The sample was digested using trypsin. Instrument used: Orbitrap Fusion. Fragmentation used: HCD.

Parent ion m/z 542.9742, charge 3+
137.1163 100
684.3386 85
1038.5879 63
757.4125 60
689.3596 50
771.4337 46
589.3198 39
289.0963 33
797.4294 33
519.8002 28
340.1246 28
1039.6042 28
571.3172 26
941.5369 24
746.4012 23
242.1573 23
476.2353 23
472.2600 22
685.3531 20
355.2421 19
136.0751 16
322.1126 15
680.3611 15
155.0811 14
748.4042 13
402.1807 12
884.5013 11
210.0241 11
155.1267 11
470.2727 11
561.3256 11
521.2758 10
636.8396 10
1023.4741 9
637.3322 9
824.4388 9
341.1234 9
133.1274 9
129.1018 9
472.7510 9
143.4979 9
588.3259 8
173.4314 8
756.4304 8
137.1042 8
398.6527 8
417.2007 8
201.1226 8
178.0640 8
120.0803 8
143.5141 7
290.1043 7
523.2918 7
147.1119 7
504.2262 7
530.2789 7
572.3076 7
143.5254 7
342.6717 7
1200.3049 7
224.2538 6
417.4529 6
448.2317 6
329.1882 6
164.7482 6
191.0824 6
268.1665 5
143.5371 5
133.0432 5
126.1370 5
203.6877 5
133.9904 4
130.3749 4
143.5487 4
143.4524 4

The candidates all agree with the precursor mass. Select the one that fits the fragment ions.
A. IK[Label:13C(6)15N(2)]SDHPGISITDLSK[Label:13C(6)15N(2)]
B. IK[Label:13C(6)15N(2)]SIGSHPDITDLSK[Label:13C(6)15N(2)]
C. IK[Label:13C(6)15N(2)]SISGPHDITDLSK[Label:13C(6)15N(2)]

The answer is A. Looking at matched b and y ions, we get 16 for A, 9 for B and 9 for C.

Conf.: 0.99
Assigned peaks: 137.1163 y(1)-H2O, 155.1267 y(1), 242.1573 y(2), 268.1665 internal PGI, 322.1126 internal SDH-H2O, 340.1246 internal SDH, 355.2421 y(3), 417.2007 internal SITD, 470.2727 y(4), 472.2600 b(9)^2, 476.2353 internal K[Label:13C(6)15N(2)]SDH, 519.8002 y(10)^2, 561.3256 a(5), 571.3172 y(5), 588.3259 y(11)^2, 589.3198 b(5), 636.8396 b(12)^2, 637.3322 y(12)-NH3^2, 680.3611 y(13)-H2O^2, 689.3596 y(13)^2, 748.4042 y(14)-H2O^2, 757.4125 y(14)^2, 771.4337 y(7), 884.5013 y(8), 941.5369 y(9), 1038.5879 y(10)